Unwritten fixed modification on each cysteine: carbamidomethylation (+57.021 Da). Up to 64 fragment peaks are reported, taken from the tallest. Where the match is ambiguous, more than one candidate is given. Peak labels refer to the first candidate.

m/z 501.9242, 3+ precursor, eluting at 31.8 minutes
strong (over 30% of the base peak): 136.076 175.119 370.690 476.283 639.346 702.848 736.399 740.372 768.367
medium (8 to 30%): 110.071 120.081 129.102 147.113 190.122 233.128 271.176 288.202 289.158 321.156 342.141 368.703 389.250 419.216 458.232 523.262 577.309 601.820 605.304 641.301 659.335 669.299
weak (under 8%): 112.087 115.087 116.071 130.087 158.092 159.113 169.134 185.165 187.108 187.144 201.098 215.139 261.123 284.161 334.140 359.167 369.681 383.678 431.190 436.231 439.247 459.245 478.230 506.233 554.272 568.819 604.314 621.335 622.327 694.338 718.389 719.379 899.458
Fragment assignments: y1+ = 175.119 | y2+ = 288.202 | y3+ = 389.250 | y4+ = 476.283 | y5+ = 639.346 | y6+ = 736.399 | y6++ = 368.703 | y7+ = 899.458 | y9++ = 601.820 | y10++ = 659.335 | y11++ = 702.848 | b2+ = 187.108 | b4+ = 458.232 | b5+ = 605.304 | b6+ = 768.367 | y1-NH3+ = 158.092 | y2-NH3+ = 271.176 | y5-H2O+ = 621.335 | y6-H2O+ = 718.389 | y11-NH3++ = 694.338 | b8-NH3++ = 506.233 | a2+ = 159.113 | a5+ = 577.309 | a6+ = 740.372 | internal-TI-CO = 187.144 | internal-TI = 215.139 | internal-YP-CO = 233.128 | internal-YP = 261.123 | internal-SDR = 359.167 | imm. R-NH3 = 112.087 | imm. F = 120.081 | imm. Y = 136.076
Top candidate: VSDRFYPYSTIR, probability 0.99
Theoretical neutral mass: 1502.7518 Da
Mass error: -0.7 ppm
Cleavages seen: 11 of 11
Stretches of unproven order: none

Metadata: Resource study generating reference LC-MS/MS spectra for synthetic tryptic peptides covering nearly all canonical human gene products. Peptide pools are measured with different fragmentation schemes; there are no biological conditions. The sample: run type: standard. Fragment ions were generated by HCD. Sample: chemically synthesised peptides.